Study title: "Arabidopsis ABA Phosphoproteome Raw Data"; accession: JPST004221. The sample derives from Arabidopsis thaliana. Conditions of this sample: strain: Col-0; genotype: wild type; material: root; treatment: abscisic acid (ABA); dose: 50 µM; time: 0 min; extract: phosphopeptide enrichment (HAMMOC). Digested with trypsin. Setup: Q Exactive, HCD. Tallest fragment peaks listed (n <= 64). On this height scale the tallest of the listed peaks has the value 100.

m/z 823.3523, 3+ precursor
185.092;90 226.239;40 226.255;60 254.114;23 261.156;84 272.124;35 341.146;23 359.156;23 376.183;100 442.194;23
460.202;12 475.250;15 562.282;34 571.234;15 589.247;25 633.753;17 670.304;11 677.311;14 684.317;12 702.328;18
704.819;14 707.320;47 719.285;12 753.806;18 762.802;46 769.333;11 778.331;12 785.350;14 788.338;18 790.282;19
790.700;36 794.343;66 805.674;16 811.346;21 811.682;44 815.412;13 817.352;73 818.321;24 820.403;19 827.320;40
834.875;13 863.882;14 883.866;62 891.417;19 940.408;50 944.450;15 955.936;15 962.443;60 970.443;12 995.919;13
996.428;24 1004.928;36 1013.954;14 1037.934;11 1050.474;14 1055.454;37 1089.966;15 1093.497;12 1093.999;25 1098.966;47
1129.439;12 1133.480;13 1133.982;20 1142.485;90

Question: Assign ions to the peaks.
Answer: 261.156: y3+ +GGK, 376.183: y4+ +D, 475.250: y5+ +V, 562.282: y6+ +S, 677.311: y7+ +D, 962.443: y10+ +PTS, 1129.439: y11+ +S[+79.9663], 633.753: y12++ +H, 719.285: y14++ +GN, 762.802: y15++ +S, 827.320: y16++ +E, 883.866: y17++ +L, 940.408: y18++ +L, 1004.928: y19++ +E, 1055.454: y20++ +T, 1098.966: y21++ +S, 1142.485: y22++ +S, 794.343: y23+++ +P, 185.092: b2+ +SP, 272.124: b3+ +S, 359.156: b4+ +S, 460.202: b5+ +T, 589.247: b6+ +E, 702.328: b7+ +L, 815.412: b8+ +L, 944.450: b9+ +E, 670.304: b13++, 753.806: b14++ +S[+79.9663], 778.331: y16-H3PO4++, 818.321: y16-H2O++, 834.875: y17-H3PO4++, 891.417: y18-H3PO4++, 955.936: y19-H3PO4++, 995.919: y19-H2O++, 1089.966: y21-H2O++, 1093.497: y22-H3PO4++, 1133.480: y22-H2O++, 254.114: b3-H2O+, 341.146: b4-H2O+, 442.194: b5-H2O+, 571.234: b6-H2O+, 684.317: b7-H2O+, 704.819: b14-H3PO4++, 1037.934: b20-H2O++, 790.700: precursor-H3PO4+++, 817.352: precursor-H2O+++, 996.428: y19-H2O++ iso1, 1093.999: y22-H3PO4++ iso1, 1133.982: y22-H2O++ iso1

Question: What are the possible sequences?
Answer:
* SPSSTELLESGNHS[+79.9663]PTSDSVDGGK: 99%